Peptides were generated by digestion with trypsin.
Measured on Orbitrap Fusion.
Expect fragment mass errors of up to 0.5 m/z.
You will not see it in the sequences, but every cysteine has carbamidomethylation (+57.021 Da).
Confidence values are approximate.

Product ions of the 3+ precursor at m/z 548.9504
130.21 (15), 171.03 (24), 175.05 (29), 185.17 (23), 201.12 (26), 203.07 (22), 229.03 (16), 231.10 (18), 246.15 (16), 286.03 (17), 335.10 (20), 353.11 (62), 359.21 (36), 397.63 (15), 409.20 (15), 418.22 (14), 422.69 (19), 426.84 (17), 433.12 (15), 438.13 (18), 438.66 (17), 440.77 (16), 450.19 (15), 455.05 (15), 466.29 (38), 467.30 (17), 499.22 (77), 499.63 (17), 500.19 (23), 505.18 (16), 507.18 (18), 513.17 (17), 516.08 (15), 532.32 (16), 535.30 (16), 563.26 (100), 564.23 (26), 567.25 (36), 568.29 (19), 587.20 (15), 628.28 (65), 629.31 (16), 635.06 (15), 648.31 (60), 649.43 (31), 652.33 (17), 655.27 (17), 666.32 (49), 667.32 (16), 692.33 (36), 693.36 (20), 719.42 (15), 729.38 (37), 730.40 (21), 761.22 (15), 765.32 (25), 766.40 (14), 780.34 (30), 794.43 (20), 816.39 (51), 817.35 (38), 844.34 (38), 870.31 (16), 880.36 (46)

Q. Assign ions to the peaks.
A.
175.05 → y1 +R
246.15 → y2 +A
359.21 → y3 +I
563.26 → y5 +GM[+15.9949]
692.33 → y6 +E
397.63 → y7++ +T
880.36 → y8 +S
440.77 → y8++
353.11 → b3 +NTH
466.29 → b4 +I
567.25 → b5 +T
666.32 → b6 +V
765.32 → b7 +V
426.84 → b8++ +S
335.10 → b3-H2O
648.31 → b6-H2O
564.23 → y5 isotope
649.43 → b6-H2O isotope
667.32 → b6 isotope
693.36 → y6 isotope
766.40 → b7 isotope

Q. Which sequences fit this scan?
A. NTHITVVSTEGM[+15.9949]IAR - almost certain, 99%

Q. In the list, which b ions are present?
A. b3, b4, b5, b6, b7 and b8.

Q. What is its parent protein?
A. NYN domain-containing protein (Tery_4322, Q10WQ8), residues 133 to 147.

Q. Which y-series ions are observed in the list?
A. y1, y2, y3, y5, y6, y7 and y8.